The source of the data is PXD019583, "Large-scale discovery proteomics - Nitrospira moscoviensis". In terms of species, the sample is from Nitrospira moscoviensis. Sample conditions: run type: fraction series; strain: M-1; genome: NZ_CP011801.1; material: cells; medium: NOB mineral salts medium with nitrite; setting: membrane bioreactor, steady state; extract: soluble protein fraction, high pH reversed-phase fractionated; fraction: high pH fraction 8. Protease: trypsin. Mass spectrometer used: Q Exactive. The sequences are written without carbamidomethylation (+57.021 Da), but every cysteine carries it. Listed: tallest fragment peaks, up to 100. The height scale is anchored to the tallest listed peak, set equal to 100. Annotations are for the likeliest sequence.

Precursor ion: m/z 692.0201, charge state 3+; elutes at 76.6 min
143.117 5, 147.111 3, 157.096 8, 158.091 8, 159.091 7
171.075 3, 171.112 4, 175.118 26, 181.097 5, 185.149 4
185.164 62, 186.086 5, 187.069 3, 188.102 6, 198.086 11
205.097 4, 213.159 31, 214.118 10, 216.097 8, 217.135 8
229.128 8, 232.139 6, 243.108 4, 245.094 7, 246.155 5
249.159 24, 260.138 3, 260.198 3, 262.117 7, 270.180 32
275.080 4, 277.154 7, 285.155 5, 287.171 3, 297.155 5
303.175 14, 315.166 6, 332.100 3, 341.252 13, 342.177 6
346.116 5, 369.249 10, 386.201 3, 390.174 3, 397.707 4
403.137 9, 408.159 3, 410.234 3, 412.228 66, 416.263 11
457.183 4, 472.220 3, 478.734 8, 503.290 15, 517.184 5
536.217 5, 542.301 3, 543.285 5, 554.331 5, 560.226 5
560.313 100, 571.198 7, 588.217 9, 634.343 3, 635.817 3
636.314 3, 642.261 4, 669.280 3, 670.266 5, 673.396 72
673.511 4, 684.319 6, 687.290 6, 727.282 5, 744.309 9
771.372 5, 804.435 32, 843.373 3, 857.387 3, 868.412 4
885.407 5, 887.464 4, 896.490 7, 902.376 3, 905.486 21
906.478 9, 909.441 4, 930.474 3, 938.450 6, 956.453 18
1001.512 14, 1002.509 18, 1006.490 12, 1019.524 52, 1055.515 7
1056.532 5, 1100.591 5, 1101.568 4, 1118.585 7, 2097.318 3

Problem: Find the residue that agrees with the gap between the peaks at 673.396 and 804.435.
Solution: The observed gap, 131.039, agrees with the residue mass of methionine (M), 131.040.

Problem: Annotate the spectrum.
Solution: 175.12: y1 +R; 246.16: y2 +A; 416.26: y4 +GL; 503.29: y5 +S; 560.31: y6 +G; 673.40: y7 +I; 804.44: y8 +M; 905.49: y9 +T; 1019.52: y10 +N; 1118.59: y11 +V; 213.16: b2 +VI; 270.18: b3 +G; 369.25: b4 +V; 554.33: b7 +GGA; 771.37: b9 +GC; 885.41: b10 +N; 956.45: b11 +A; 1055.52: b12 +V; 158.09: y1-NH3; 229.13: y2-NH3; 542.30: y6-H2O; 543.29: y6-NH3; 887.46: y9-H2O; 1001.51: y10-H2O; 1002.51: y10-NH3; 1100.59: y11-H2O; 1101.57: y11-NH3; 938.45: b11-H2O; 185.16: a2; 341.25: a4; 143.12: IG-CO internal; 157.10: GV internal; 171.11: IG internal; 186.09: NA internal; 188.10: NT-CO internal; 198.09: NT-H2O internal; 214.12: VN internal; 216.10: NT internal; 243.11: GGAG internal; 275.08: CN internal; 285.16: NAV internal; 297.16: VNT-H2O internal; 315.17: VNT internal; 332.10: GCN internal; 346.12: CNA internal; 386.20: AVNT internal; 403.14: AGCN internal

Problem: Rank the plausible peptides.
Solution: VIGVGGAGCNAVNTMIGSGLAR
Estimated probability: 0.99

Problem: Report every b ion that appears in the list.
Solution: b2, b3, b4, b7, b9, b10, b11 and b12.

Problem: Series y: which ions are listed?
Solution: y1, y2, y4, y5, y6, y7, y8, y9, y10 and y11.